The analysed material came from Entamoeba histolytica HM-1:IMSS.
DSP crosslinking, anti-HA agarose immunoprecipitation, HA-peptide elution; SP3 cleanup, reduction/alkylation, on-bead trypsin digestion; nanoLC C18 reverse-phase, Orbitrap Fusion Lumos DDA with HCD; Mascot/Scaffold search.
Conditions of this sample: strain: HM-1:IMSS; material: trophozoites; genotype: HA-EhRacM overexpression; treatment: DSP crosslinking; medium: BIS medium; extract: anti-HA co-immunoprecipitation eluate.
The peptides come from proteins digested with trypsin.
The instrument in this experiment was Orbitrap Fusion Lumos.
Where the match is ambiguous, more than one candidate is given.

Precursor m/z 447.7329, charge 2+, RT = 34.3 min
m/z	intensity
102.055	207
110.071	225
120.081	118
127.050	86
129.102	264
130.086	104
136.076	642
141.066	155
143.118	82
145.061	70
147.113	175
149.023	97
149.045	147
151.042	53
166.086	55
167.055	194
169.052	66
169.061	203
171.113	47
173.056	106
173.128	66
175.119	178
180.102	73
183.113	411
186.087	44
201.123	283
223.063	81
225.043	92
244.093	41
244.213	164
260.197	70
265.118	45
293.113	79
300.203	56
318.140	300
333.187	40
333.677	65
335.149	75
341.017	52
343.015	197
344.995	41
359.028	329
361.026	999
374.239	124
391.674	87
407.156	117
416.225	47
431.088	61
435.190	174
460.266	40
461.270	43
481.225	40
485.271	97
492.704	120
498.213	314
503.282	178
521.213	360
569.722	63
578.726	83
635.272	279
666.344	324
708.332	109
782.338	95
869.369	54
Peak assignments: 147.113 is y1+; 260.197 is y2+; 374.239 is y3+; 503.282 is y4+; 666.344 is y5+; 333.677 is y5++; 635.272 is b5+; 129.102 is y1-H2O+; 130.086 is y1-NH3+; 485.271 is y4-H2O+; 102.055 is a1+; 201.123 is a2+; 407.156 is int. YEN; 136.076 is immonium Y
Potential peptides:
1) EVYENLK (confidence 0.99)
Monoisotopic mass: 893.4494 Da
Precursor mass error: +2.0 ppm
Source protein: Polyadenylate-binding protein, putative (EHI_198750, C4LWS1)
Protein positions: 514-520
Taxon: Entamoeba histolytica
Residues the ladder does not order: E1-V2